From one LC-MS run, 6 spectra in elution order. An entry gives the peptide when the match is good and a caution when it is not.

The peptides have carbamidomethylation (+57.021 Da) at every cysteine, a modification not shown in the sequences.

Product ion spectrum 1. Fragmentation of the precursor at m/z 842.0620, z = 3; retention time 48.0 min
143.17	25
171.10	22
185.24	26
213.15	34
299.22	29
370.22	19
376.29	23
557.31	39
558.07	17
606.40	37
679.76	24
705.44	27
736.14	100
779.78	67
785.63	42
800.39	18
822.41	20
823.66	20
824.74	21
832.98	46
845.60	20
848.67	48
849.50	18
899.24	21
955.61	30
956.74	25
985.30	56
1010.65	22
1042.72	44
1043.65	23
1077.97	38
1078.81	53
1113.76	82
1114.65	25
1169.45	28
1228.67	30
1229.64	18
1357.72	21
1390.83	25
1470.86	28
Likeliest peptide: AVQAAN(+0.98)GDTPHAGEETECGAIVLGR (30%); or something unlisted (70%)
Peak annotations:
ion	m/z
a2	143.17
b2	171.10
b3	299.22
b4	370.22
y5	557.31
y23³⁺	785.63
y8	845.60
y16²⁺	848.67
y17²⁺	899.24
y19²⁺	985.30
y20²⁺	1042.72
y21²⁺	1077.97
y22²⁺	1113.76
y13	1390.83

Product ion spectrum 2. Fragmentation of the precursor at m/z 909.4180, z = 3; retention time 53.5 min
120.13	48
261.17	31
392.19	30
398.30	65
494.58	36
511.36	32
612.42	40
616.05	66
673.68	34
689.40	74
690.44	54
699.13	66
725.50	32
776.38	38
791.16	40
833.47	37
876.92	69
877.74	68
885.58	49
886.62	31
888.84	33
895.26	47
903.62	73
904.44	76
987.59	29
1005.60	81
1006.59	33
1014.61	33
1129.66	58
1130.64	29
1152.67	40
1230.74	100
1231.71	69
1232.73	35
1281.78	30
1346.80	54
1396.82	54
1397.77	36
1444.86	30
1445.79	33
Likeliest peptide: SRDTTQSGATFEDVTDECLTLHNK selected as M+1 (99%)
Intensity explained: 70%
Peak annotations:
ion	m/z
Imm-F	120.13
y2	261.17
y3	398.30
y4	511.36
y5	612.42
y10²⁺	616.05
b6	689.40
b13²⁺	699.13
y6	725.50
b7	776.38
b8	833.47
y7	885.58
y7 13C	886.62
b9	904.44
b10-H2O	987.59
b10	1005.60
b10 13C	1006.59
y8	1014.61
y9	1129.66
y9 13C	1130.64
b11	1152.67
y10	1230.74
y10 13C	1231.71
b12 or b23-NH3²⁺	1281.78
b13	1396.82
b13 13C	1397.77
y12	1444.86
y12 13C	1445.79

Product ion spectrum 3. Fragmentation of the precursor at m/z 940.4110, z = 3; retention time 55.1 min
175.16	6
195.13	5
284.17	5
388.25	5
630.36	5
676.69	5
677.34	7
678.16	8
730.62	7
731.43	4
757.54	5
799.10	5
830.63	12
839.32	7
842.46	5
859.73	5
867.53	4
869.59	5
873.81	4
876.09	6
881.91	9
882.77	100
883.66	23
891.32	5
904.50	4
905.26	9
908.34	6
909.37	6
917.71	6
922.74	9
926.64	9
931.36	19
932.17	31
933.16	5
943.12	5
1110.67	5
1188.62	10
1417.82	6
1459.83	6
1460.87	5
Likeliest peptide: EEEIEPNVASNM(+15.99)PSSPSSCPENELR selected as M+1 (85%); or something unlisted (15%)
Intensity explained: 24%
Peak annotations:
ion	m/z
y1	175.16
b3	388.25
b5	630.36
y13²⁺	730.62
y6	757.54
y16²⁺	904.50
b17²⁺	908.34
y7	917.71
b8-H2O	922.74
y17-H2O²⁺ or y17-NH3²⁺	931.36
y10	1188.62
y13	1459.83
y13 13C	1460.87

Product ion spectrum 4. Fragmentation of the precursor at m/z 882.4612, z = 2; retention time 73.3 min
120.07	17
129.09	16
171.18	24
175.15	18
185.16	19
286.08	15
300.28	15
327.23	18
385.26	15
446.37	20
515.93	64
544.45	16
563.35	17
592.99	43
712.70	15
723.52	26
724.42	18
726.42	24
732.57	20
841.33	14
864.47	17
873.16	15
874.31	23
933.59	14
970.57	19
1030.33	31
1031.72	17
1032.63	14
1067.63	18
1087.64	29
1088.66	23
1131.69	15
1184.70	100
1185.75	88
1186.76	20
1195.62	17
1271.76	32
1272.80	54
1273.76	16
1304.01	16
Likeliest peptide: AVSSFSPGPPLFSQSVR selected as M+1 (99%)
Intensity explained: 52%
Peak annotations:
ion	m/z
Imm-F	120.07
b2	171.18
y1	175.15
b4-H2O	327.23
y9²⁺	515.93
y10²⁺	544.45
y11²⁺	592.99
y6	723.52
p-H2O²⁺	873.16
y8	933.59
y10	1087.64
y10 13C	1088.66
y11	1184.70
y11 13C	1185.75
y12	1271.76

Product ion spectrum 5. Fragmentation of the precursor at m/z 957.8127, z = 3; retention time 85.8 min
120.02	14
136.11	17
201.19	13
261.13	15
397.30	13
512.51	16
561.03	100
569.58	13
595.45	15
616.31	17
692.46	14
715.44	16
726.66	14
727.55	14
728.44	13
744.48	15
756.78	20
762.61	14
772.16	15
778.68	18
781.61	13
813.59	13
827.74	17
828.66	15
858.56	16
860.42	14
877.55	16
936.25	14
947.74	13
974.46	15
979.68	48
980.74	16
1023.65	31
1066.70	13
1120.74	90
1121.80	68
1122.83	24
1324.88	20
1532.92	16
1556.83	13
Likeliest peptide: VTGQNMLISETNYADLPPVLDSDHLK selected as M+1 (85%); or something unlisted (15%)
Intensity explained: 45%
Peak annotations:
ion	m/z
Imm-Y	136.11
b2	201.19
y3	397.30
y4 or y9²⁺	512.51
y10²⁺	561.03
b13²⁺	726.66
b7	744.48
y7	827.74
y9	1023.65
y10	1120.74
y10 13C	1121.80

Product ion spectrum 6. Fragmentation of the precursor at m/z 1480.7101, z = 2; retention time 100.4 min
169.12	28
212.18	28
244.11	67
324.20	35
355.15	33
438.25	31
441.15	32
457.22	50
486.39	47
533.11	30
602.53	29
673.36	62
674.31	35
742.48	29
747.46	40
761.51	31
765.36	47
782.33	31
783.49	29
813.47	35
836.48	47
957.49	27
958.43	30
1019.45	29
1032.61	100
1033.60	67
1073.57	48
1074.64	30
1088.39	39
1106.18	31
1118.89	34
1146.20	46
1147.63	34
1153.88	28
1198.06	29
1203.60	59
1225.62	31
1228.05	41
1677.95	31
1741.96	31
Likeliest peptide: SYDTSNNPLLILDM(+15.99)YGNPVYSEGGVPK selected as M+1 (85%); or something unlisted (15%)
Intensity explained: 41%
Peak annotations:
ion	m/z
y2	244.11
y5	457.22
y7	673.36
y7 13C	674.31
b7-NH3	765.36
b7	782.33
y8	836.48
y10	1032.61
y10 13C	1033.60
b10-NH3	1088.39
y12	1203.60
y16	1741.96

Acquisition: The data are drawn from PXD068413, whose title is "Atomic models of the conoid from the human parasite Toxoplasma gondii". Biological source: Toxoplasma gondii. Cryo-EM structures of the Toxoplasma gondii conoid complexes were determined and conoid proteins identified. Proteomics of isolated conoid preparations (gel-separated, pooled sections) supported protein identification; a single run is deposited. The protease here was trypsin. The instrument was Orbitrap Eclipse. Fragments were measured at unit resolution, so match them within 0.5 m/z.